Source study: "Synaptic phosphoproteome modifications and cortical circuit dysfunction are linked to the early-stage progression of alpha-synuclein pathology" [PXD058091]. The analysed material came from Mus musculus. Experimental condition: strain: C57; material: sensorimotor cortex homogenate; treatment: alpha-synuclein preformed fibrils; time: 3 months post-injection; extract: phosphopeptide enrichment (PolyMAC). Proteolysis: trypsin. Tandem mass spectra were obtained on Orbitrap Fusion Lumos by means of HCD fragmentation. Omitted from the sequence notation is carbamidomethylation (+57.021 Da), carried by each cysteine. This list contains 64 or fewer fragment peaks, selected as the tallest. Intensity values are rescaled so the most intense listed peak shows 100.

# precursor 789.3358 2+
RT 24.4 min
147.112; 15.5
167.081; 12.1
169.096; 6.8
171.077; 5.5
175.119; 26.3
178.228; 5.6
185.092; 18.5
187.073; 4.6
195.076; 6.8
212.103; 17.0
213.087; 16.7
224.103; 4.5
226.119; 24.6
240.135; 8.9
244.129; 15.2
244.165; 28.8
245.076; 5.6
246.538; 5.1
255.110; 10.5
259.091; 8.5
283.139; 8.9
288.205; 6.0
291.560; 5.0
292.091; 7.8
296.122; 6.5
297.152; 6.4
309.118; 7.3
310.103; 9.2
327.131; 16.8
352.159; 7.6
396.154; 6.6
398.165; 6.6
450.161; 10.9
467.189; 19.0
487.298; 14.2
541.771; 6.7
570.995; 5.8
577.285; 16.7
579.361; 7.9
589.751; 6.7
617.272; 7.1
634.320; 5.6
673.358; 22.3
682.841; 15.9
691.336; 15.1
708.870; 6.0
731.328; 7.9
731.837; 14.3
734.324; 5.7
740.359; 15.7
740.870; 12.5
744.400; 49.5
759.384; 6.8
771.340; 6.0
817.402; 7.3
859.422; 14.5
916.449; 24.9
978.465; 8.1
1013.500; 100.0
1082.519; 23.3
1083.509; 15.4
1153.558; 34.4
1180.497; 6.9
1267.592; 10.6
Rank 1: DPNAS[Phospho]PGDAGEQAIR [0.99]
Mods: phosphorylation on S5 | Formula: C60H97N20O28P | Calculated monoisotopic mass: 1576.6519 Da | Intensity explained: 56% | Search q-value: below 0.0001 | Source protein: Vinculin (Vcl, Q64727) | Precursor neutral mass: 1576.657 Da | Stretches of unproven order: D1-P2, G10-E11, Q12-A13
Annotation: 175.119 [y1], 288.205 [y2], 487.298 [y4], 673.358 [y6], 744.400 [y7], 859.422 [y8], 916.449 [y9], 1013.500 [y10], 1180.497 [y11], 213.087 [b2], 327.131 [b3], 398.165 [b4], 1082.519 [y11-98], 1153.558 [y12-98], 577.285 [y12-98^2+], 617.272 [y12-18^2+], 1267.592 [y13-98], 195.076 [b2-18], 309.118 [b3-18], 310.103 [b3-17], 467.189 [b5-98], 185.092 [a2], 187.073 [DA internal], 212.103 [PN internal], 283.139 [PNA internal]